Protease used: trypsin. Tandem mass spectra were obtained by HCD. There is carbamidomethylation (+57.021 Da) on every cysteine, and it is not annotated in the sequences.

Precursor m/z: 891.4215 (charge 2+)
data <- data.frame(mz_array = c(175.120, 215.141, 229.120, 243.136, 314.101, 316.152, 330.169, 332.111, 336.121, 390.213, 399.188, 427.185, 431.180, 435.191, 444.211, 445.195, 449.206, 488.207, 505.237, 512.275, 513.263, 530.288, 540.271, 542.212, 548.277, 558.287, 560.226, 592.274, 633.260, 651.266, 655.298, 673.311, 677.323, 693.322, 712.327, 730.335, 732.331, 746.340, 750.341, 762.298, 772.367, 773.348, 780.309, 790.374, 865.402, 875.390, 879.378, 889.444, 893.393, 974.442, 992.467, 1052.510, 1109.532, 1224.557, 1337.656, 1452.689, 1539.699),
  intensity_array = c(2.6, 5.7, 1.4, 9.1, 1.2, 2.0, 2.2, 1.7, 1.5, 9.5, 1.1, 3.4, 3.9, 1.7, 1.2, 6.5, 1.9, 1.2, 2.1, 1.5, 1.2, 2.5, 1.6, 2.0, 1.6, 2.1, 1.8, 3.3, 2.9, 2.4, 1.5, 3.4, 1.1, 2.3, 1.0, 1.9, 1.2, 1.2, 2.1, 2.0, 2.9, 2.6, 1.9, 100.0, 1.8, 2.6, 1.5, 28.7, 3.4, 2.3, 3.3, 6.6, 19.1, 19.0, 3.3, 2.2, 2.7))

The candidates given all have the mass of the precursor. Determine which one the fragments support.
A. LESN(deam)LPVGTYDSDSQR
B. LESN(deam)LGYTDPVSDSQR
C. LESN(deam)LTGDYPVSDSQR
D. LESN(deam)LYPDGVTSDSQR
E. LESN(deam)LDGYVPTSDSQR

Result: E, LESN(deam)LDGYVPTSDSQR.

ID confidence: high
Assigned peaks: 175.120 is y1, 390.213 is y3, 505.237 is y4, 592.274 is y5, 693.322 is y6, 790.374 is y7, 889.444 is y8, 1052.510 is y9, 1109.532 is y10, 1224.557 is y11, 1337.656 is y12, 1452.689 is y13, 1539.699 is y14, 243.136 is b2, 330.169 is b3, 445.195 is b4, 558.287 is b5, 673.311 is b6, 730.335 is b7, 893.393 is b8, 992.467 is b9, 772.367 is y7-H2O, 773.348 is y7-NH3, 427.185 is b4-H2O, 540.271 is b5-H2O, 655.298 is b6-H2O, 712.327 is b7-H2O, 875.390 is b8-H2O, 215.141 is a2, 530.288 is a5, 865.402 is a8, 229.120 is internal N(deam)L, 314.101 is internal ESN(deam)-H2O, 316.152 is internal SN(deam)L, 332.111 is internal ESN(deam), 336.121 is internal DGY, 431.180 is internal SN(deam)LD, 435.191 is internal DGYV, 449.206 is internal LDGY